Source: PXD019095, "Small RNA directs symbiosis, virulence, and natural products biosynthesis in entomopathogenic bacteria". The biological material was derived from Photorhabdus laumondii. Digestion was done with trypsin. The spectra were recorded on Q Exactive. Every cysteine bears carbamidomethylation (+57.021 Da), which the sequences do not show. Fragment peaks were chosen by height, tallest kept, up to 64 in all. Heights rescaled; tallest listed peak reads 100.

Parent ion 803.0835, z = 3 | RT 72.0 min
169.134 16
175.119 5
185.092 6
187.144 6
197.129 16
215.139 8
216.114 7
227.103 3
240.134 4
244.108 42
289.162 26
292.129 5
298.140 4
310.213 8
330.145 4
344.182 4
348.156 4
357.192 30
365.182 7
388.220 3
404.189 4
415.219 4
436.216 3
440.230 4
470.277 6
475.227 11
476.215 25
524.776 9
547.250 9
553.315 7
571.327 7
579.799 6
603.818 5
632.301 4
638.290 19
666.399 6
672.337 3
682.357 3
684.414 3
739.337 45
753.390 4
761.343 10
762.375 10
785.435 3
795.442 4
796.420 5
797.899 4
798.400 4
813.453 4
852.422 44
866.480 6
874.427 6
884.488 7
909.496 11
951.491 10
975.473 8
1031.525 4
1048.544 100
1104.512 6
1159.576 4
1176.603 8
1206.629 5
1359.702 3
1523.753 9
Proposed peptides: {"GWLLTLEAPSYQPVITYADNR": "99%"}
Molecular formula: C111H167N27O33
Mass error: +2.8 ppm
Share of listed intensity explained: 85%
Backbone bonds with an ion: 17 of 20
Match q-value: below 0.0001
Source protein: oligopeptidase A (prlC, A0A6L9JNL0)
Protein positions: 209-229
Order not fixed by the main ion series: G1-W2, P9-Y11
Peak identities: 169.134 is internal-PV-CO; 175.119 is y1; 185.092 is internal-PS; 187.144 is internal-LT-CO; 197.129 is internal-PV; 215.139 is internal-LT; 216.114 is a2; 244.108 is b2; 289.162 is y2; 292.129 is internal-YQ; 298.140 is internal-EAP; 310.213 is internal-PVI; 330.145 is internal-PSY-H2O; 344.182 is internal-TLE; 348.156 is internal-PSY; 357.192 is b3; 404.189 is y3; 415.219 is internal-TLEA; 470.277 is b4; 475.227 is y4; 476.215 is internal-PSYQ; 524.776 is y9++; 553.315 is b5-H2O; 571.327 is b5; 579.799 is y10-H2O++; 638.290 is y5; 666.399 is b6-H2O; 672.337 is internal-PSYQPV; 684.414 is b6; 739.337 is y6; 762.375 is y13++; 795.442 is b7-H2O; 797.899 is y14++; 798.400 is y14++ isotope; 813.453 is b7; 852.422 is y7; 866.480 is b8-H2O; 884.488 is b8; 951.491 is y8; 1031.525 is y9-NH3; 1048.544 is y9; 1159.576 is y10-NH3; 1176.603 is y10; 1359.702 is b12; 1523.753 is y13
Looks chimeric with: NFNLHGLLPEAVETIEEQAER (3+, m/z 803.74): 632.301 is y5; 761.343 is y6; 796.420 is b7; 874.427 is y7; 909.496 is b8; 975.473 is y8; 1104.512 is y9; 1206.629 is b11